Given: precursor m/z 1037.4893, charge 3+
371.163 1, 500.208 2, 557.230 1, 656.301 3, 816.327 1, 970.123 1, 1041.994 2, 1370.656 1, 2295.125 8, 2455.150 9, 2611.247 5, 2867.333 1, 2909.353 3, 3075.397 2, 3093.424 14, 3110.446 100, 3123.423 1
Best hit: NQQEGVC(+57.02)PEGSIDNSPVKWC(+57.02)ALSHLER 0.60 or something else 0.40
Observed mass: 3109.446 Da
Fragment ions: {"b3": 371.16, "b4": 500.21, "b5": 557.23, "b6": 656.30, "b7": 816.33, "y24++": 1370.66, "y20": 2295.13, "y21": 2455.15, "y23": 2611.25, "precursor": 3110.45}

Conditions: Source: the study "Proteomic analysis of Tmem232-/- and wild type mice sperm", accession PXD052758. The sample is from Mus musculus. Enzyme: trypsin. For these measurements the instrument was timsTOF Pro. Where isotope peaks gave a fragment's charge, it was converted to its singly charged m/z.